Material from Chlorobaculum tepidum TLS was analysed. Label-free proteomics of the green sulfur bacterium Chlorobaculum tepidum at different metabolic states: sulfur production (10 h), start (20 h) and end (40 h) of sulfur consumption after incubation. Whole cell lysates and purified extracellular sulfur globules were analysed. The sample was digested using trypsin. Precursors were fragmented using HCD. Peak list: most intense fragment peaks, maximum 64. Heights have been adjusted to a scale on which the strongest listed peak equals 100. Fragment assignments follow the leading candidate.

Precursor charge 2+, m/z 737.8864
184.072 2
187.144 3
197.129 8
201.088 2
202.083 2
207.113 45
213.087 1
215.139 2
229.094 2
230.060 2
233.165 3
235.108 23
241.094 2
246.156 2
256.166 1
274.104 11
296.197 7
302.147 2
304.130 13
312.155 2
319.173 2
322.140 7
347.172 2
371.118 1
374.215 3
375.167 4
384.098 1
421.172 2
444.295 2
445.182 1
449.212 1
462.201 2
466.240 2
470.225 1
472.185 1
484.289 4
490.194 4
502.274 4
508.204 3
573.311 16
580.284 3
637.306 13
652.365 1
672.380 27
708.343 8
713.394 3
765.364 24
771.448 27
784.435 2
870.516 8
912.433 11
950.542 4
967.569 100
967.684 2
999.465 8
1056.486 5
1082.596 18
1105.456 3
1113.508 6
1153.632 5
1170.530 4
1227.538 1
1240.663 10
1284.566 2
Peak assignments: 967.569 (y9); 207.113 (a2); 672.380 (y6); 771.448 (y7); 235.108 (b2); 1082.596 (y10); 573.311 (y5); 304.130 (b3-H2O); 274.104 (int. SAD); 1240.663 (y12); 197.129 (int. PV); 870.516 (y8); 322.140 (b3); 296.197 (int. PVV); 1153.632 (y11); 375.167 (b4-H2O); 484.289 (y9(2+)); 502.274 (y4); 490.194 (b5-H2O); 950.542 (y9-NH3); 374.215 (y3); 508.204 (b5); 312.155 (int. DPV); 246.156 (y2); 421.172 (int. FSAD); 213.087 (int. DP)
Possible sequences:
1. SFSADPVVVAQQAR, probability 99%
Modified residues: none
Calculated monoisotopic mass: 1473.7576 Da
Precursor mass error: +0.4 ppm
Protein: Glycosyl hydrolase, family 3 (CT0090, Q8KG78)
Protein positions: 179-192
Species: Chlorobaculum tepidum